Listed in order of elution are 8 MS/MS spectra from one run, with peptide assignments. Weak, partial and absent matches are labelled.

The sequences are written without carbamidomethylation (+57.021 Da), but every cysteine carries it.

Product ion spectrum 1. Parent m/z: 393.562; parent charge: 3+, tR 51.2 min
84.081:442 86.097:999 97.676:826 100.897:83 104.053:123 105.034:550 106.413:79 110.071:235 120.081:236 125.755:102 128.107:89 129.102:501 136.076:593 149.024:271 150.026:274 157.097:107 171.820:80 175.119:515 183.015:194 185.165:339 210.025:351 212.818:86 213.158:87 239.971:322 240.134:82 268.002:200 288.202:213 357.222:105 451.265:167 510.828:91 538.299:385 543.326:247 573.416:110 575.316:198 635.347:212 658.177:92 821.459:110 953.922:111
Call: VTRVSPSYLR as its M+1 isotope
Assignment confidence: 99%
Explained peaks: [(86.097, "imm L/I"), (136.076, "imm Y"), (175.119, "y1"), (288.202, "y2"), (357.222, "b3"), (451.265, "y3"), (538.299, "y4"), (543.326, "b5"), (635.347, "y5"), (821.459, "y7")]

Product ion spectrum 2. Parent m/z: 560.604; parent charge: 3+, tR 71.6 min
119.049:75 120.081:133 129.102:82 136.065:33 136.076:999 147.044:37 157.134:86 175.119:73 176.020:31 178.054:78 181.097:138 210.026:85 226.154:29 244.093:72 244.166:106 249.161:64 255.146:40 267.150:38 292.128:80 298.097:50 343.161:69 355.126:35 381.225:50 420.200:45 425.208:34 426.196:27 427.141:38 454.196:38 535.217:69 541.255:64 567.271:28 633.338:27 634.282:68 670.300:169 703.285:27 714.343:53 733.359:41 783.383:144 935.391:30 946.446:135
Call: YQQDVVYIECHPK as its M+1 isotope
Assignment confidence: 99%
Explained peaks: [(129.102, "y1-H2O"), (136.076, "imm Y"), (226.154, "y2-H2O"), (244.093, "int QD"), (244.166, "y2"), (292.128, "b2"), (298.097, "int CH"), (343.161, "int QDV"), (381.225, "y3"), (427.141, "int ECH"), (535.217, "b4"), (541.255, "y4"), (634.282, "b5"), (670.300, "y5"), (733.359, "b6"), (783.383, "y6"), (946.446, "y7")]

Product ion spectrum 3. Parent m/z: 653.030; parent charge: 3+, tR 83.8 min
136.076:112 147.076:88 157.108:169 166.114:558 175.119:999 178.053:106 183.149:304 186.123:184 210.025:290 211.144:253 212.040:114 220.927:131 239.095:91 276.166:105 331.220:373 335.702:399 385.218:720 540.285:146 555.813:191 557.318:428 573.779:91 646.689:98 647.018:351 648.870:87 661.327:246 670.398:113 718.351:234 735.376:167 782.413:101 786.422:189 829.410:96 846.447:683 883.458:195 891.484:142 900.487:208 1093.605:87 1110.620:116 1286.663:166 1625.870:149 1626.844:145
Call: RLDFEGKPLTELPERR as its M+1 isotope
Assignment confidence: 99%
Explained peaks: [(157.108, "y1-H2O"), (166.114, "y2++"), (175.119, "y1"), (183.149, "int PL-CO"), (186.123, "int GK"), (211.144, "int PL"), (331.220, "y2"), (335.702, "y5++"), (385.218, "b3"), (540.285, "y4-NH3"), (555.813, "y9++"), (557.318, "y4"), (646.689, "precursor-H2O+++"), (647.018, "precursor-NH3+++"), (661.327, "b5"), (670.398, "y5"), (718.351, "b6"), (782.413, "y6-NH3"), (786.422, "y13++"), (829.410, "b7-NH3"), (846.447, "b7"), (883.458, "y7-NH3"), (891.484, "b15++"), (900.487, "y7"), (1093.605, "y9-NH3"), (1110.620, "y9"), (1286.663, "b11"), (1625.870, "b14")]

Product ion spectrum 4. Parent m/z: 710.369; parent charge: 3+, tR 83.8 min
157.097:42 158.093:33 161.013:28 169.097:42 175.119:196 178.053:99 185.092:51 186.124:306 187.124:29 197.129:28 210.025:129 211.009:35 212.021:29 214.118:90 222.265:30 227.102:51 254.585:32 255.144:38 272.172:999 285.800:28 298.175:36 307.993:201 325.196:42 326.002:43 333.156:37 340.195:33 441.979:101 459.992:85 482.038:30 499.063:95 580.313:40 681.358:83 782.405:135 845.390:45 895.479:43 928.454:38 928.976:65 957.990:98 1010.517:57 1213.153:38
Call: NVSHRPVVNDDLTTEYLR as its M+1 isotope
Assignment confidence: 90%
Explained peaks: [(158.093, "y1-NH3"), (175.119, "y1"), (186.124, "a2"), (214.118, "b2"), (580.313, "y4"), (681.358, "y5"), (782.405, "y6"), (957.990, "y16++"), (1010.517, "y8")]

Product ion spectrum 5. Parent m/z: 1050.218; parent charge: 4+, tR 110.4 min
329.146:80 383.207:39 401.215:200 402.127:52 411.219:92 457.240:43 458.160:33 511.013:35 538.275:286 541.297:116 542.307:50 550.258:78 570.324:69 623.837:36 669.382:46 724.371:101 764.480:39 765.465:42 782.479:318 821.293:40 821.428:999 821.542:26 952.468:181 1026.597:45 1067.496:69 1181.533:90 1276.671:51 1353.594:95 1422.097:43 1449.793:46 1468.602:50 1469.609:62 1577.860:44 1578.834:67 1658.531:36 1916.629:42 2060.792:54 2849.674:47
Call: LVAQEKLPFSYTAEKEEADMDDDTDGDNDMPSVHEPR as its M+3 isotope
Assignment confidence: 90%
Explained peaks: [(329.146, "int AQE"), (383.207, "y3-H2O"), (401.215, "y3"), (402.127, "int DGDN"), (411.219, "y7++"), (457.240, "int AQEK"), (538.275, "y4"), (541.297, "b5"), (669.382, "b6"), (724.371, "y6"), (764.480, "b7-H2O"), (765.465, "b7-NH3"), (782.479, "b7"), (821.428, "y7"), (952.468, "y8"), (1026.597, "b9"), (1067.496, "y9"), (1181.533, "y10"), (1353.594, "y12"), (1468.602, "y13"), (1469.609, "y13 iso1")]

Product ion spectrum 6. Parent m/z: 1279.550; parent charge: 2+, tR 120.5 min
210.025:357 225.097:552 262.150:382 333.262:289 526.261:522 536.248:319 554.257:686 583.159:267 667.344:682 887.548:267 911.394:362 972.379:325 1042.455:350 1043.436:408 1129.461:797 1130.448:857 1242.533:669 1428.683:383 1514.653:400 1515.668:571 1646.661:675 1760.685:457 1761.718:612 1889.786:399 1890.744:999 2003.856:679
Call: TDLSHIEDMGSQISAGAGCCGFSR as its M+2 isotope
Assignment confidence: 45%
Not ruled out: TDLSHIEDMGSQ(+0.98)ISAGAGCCGFSR as its M+1 isotope 45%
Explained peaks (top candidate): [(225.097, "int SH"), (262.150, "y2"), (526.261, "a5"), (536.248, "b5-H2O"), (554.257, "b5"), (667.344, "b6"), (911.394, "b8"), (1042.455, "b9"), (1129.461, "y11"), (1242.533, "y12"), (1514.653, "b14"), (1515.668, "b14 iso1"), (1760.685, "y17"), (1889.786, "y18")]

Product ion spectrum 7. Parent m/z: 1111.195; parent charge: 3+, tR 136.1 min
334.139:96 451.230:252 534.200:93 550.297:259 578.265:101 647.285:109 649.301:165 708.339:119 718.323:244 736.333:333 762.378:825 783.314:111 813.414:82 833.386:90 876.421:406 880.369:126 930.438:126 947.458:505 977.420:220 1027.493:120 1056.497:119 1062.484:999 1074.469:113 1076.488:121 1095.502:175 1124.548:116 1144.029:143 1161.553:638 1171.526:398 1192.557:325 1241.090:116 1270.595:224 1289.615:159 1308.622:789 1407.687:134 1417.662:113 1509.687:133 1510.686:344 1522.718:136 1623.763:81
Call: MFEGLASPP(+15.99)PPPPTENEDVFVDANPDVFER as its M+2 isotope
Assignment confidence: 45%
Not ruled out: MFEGLASP(+15.99)PPPPPTENEDVFVDANPDVFER as its M+2 isotope 25%; MFEGLASPPP(+15.99)PPPTENEDVFVDANPDVFER as its M+2 isotope 10%; something else 20%
Explained peaks (top candidate): [(334.139, "int FEG"), (451.230, "y3"), (550.297, "y4"), (578.265, "b5"), (649.301, "b6"), (708.339, "a7"), (718.323, "b7-H2O"), (736.333, "b7"), (762.378, "y6"), (833.386, "b8"), (876.421, "y7"), (930.438, "y8-NH3"), (947.458, "y8"), (1062.484, "y9"), (1095.502, "y19++"), (1144.029, "y20++"), (1161.553, "y10"), (1192.557, "y21++"), (1308.622, "y11"), (1407.687, "y12"), (1522.718, "y13")]

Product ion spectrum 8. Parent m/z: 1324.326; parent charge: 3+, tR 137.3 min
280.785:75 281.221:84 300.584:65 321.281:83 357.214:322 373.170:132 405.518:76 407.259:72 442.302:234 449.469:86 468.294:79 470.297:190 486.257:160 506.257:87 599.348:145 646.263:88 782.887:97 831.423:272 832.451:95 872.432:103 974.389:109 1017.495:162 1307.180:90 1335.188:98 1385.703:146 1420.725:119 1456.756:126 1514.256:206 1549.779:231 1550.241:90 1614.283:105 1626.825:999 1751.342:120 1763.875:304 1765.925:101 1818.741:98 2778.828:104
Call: LLSGVESGEADAATGPFDVLYIHPPSAASVWPVETTER as its M+2 isotope
Assignment confidence: 60%
Not ruled out: something else 40%
Explained peaks: [(357.214, "int LSGV"), (373.170, "int SGVE"), (442.302, "a5"), (470.297, "b5"), (506.257, "y4"), (599.348, "b6"), (831.423, "y7"), (872.432, "b9"), (1017.495, "y8"), (1420.725, "y26++"), (1626.825, "y15"), (1763.875, "y16")]

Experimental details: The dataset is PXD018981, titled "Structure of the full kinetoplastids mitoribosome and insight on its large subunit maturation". The study covers Leishmania tarentolae and Trypanosoma cruzi cruzi. enzyme=trypsin. Instrument = Q Exactive; fragmentation = HCD.